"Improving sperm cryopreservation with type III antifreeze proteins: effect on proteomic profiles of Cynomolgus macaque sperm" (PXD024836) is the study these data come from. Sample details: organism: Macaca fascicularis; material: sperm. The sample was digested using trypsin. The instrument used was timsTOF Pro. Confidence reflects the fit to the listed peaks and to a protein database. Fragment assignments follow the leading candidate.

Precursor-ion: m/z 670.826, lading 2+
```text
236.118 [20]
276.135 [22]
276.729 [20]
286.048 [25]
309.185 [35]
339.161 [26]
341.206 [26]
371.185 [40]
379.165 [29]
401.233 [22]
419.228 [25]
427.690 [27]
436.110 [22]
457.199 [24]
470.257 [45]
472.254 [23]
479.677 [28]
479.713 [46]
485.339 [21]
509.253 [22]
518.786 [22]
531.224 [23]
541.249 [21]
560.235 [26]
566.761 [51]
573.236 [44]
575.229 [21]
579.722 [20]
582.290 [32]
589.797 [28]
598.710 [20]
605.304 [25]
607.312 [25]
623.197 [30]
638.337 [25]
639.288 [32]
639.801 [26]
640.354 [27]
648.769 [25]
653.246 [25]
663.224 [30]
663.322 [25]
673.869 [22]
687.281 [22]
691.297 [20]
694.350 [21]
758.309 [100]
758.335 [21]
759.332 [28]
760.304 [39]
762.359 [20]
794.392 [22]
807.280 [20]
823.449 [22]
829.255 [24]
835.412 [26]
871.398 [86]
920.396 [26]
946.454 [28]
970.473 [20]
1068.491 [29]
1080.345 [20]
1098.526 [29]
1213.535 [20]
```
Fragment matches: 573.24 [y(4)+], 687.28 [y(5)+ +N], 758.31 [y(6)+ +A], 871.40 [y(7)+ +I], 970.47 [y(8)+ +V], 1098.53 [y(9)+ +Q], 371.19 [b(3)+ +IEQ], 470.26 [b(4)+ +V], 427.69 [y(7)-NH3++], 541.25 [y(9)-NH3++]
Best match: IEQVIANC(+57.02)EHK
Probability: 0.99
Modified residues: carbamidomethylation on C8 | Calculated monoisotopic mass: 1339.6554 Da | Observed mass: 1339.637 Da | Stretches of unproven order: I1-E2, C8-K11